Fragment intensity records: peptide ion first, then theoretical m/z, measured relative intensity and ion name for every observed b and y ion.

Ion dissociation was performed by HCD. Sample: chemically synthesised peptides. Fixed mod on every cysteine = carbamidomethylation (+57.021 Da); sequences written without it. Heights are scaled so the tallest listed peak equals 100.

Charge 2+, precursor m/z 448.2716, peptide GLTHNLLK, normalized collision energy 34
BEGIN PEAKS
147.113|100 y1
171.113|39 b2
244.166|29 y4²⁺
260.197|27 y2
272.160|15 b3
312.695|22 y5²⁺
363.219|46 y6²⁺
487.324|30 y4
523.262|45 b5
624.383|35 y5
636.346|45 b6
725.430|62 y6
END PEAKS

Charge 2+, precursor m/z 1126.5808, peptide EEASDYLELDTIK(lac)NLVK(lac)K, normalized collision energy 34
BEGIN PEAKS
147.113|11 y1
259.092|39 b2
330.130|17 b3
347.229|100 y2
417.162|4 b4
446.297|42 y3
532.189|16 b5
559.381|26 y4
673.424|48 y5
695.252|14 b6
808.336|10 b7
873.540|59 y6
937.379|9 b8
986.624|18 y7
1050.463|3 b9
1087.672|37 y8
1165.490|2 b10
1202.699|54 y9
1266.537|3 b11
1315.783|49 y10
1444.826|50 y11
1557.910|28 y12
1720.973|5 y13
1836.000|3 y14
1923.032|2 y15
END PEAKS

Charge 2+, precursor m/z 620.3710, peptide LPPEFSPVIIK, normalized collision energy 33
BEGIN PEAKS
147.113|23 y1
211.144|21 b2
260.197|13 y2
373.281|4 y3
515.303|30 y9²⁺
563.829|83 y10²⁺
569.402|15 y5
656.434|9 y6
803.503|18 y7
867.461|21 b8
932.545|9 y8
980.545|9 b9
1029.598|100 y9
1126.651|3 y10
END PEAKS

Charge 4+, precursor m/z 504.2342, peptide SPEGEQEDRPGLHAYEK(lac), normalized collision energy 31
BEGIN PEAKS
110.071|88 y1²⁺
185.092|100 b2
219.134|3 y1
291.642|7 y4²⁺
314.135|32 b3
360.172|10 y5²⁺
416.714|4 y6²⁺
419.879|25 y10³⁺
478.220|39 b13³⁺
493.751|20 y8²⁺
505.579|13 y12³⁺
511.240|17 y3
548.594|6 y13³⁺
556.253|5 b15³⁺
567.601|89 y14³⁺
571.801|4 y9²⁺
582.277|60 y4
599.268|21 b16³⁺
610.615|17 y15³⁺
629.315|34 y10²⁺
642.966|51 y16³⁺
648.297|12 b12²⁺
693.836|54 y11²⁺
719.336|21 y5
757.300|3 b7
757.865|34 y12²⁺
822.387|11 y13²⁺
832.420|12 y6
850.897|23 y14²⁺
889.441|2 y7
915.419|12 y15²⁺
986.494|3 y8
1142.595|1 y9
END PEAKS

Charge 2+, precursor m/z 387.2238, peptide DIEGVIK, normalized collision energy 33
BEGIN PEAKS
147.113|100 y1
229.118|21 b2
260.197|86 y2
359.265|7 y3
415.182|3 b4
416.287|41 y4
545.329|85 y5
END PEAKS

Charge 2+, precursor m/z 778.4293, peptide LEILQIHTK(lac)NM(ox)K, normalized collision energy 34
BEGIN PEAKS
147.113|9 y1
243.134|100 b2
294.148|6 y2
356.218|46 b3
408.191|7 y3
423.711|3 y6²⁺
424.255|2 b7²⁺
469.302|10 b4
480.253|2 y7²⁺
597.361|9 b5
600.824|8 y9²⁺
608.307|10 y4
657.366|7 y10²⁺
709.355|14 y5
710.445|4 b6
721.887|2 y11²⁺
846.414|31 y6
847.504|3 b7
948.551|2 b8
959.498|19 y7
1087.556|13 y8
1200.641|12 y9
1262.710|2 b10
1313.725|4 y10
END PEAKS

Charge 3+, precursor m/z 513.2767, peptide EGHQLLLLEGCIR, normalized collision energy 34
BEGIN PEAKS
175.119|56 y1
224.620|3 y3²⁺
288.203|16 y2
324.130|7 b3
448.234|4 y3
452.189|16 b4
505.255|73 y4
565.273|41 b5
634.298|100 y5
678.357|55 b6
747.382|58 y6
791.441|35 b7
860.466|14 y7
904.525|5 b8
END PEAKS

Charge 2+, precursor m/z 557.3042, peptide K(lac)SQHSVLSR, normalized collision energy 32
BEGIN PEAKS
175.119|91 y1
262.151|37 y2
288.155|40 b2
349.701|13 y6²⁺
370.190|5 b6²⁺
375.235|34 y3
413.730|9 y7²⁺
416.214|32 b3
457.246|41 y8²⁺
474.303|21 y4
553.273|32 b4
561.336|100 y5
640.305|3 b5
698.394|85 y6
739.373|4 b6
826.453|29 y7
852.457|7 b7
913.485|35 y8
END PEAKS

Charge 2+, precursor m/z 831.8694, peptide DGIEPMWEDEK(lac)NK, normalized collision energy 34
BEGIN PEAKS
147.113|77 y1
173.056|24 b2
261.156|54 y2
286.140|100 b3
415.182|42 b4
461.272|37 y3
576.255|17 y8²⁺
590.314|43 y4
705.341|39 y5
834.384|72 y6
1020.463|52 y7
1248.557|38 y9
END PEAKS

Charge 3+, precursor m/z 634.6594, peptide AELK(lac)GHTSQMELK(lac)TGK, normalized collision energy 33
BEGIN PEAKS
147.113|40 y1
204.134|12 y2
305.182|42 y3
505.298|100 y4
578.277|10 b10²⁺
618.382|63 y5
747.425|24 y6
1155.546|6 b10
1284.589|16 b11
END PEAKS

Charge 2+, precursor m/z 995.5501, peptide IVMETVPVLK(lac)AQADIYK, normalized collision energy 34
BEGIN PEAKS
147.113|14 y1
213.160|57 b2
310.176|11 y2
344.200|12 b3
423.260|4 y3
473.243|8 b4
538.287|9 y4
574.291|6 b5
609.324|11 y5
659.374|3 y11²⁺
737.383|12 y6
808.420|27 y7
1008.536|25 y8
1121.620|15 y9
1220.688|3 y10
1317.741|100 y11
1416.810|7 y12
1517.857|5 y13
END PEAKS

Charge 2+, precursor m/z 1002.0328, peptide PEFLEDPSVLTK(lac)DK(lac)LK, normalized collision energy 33
BEGIN PEAKS
147.113|16 y1
227.103|76 b2
260.197|4 y2
374.171|74 b3
460.313|14 y3
487.255|15 b4
575.340|14 y4
616.298|15 b5
636.874|5 y10²⁺
731.325|28 b6
775.456|15 y5
876.504|21 y6
915.409|3 b8
989.588|28 y7
1088.656|4 y8
1127.562|3 b10
1175.688|5 y9
1272.741|100 y10
1387.768|26 y11
1516.810|20 y12
1629.895|9 y13
1776.963|6 y14
END PEAKS